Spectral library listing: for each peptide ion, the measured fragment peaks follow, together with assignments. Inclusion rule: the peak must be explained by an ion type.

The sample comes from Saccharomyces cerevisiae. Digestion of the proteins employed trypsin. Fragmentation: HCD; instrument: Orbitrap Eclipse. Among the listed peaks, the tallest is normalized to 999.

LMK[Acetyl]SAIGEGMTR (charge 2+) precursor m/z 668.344
126.0915	379	imm. K(ac)-NH3
175.1194	70	y1
217.1377	246	a2
244.0933	156	GEG internal
245.1323	63	b2
258.1454	67	K[Acetyl]S internal
302.1542	79	MK[Acetyl] internal
311.1724	56	K[Acetyl]SA-H2O internal
329.1827	89	K[Acetyl]SA internal
389.1864	34	MK[Acetyl]S internal
415.2384	214	b3
442.2671	29	K[Acetyl]SAI internal
464.2296	149	y4
484.2599	29	b4-H2O
546.2803	68	y10++
555.2964	47	b5-H2O
573.3076	37	b5
593.2728	57	y5
611.8004	28	y11++
650.2938	626	y6
763.3774	360	y7
834.4148	373	y8
903.4363	46	y9-H2O
921.4464	999	y9
1073.5393	41	y10-H2O
1091.5515	607	y10
1222.5933	44	y11
How sure: 99%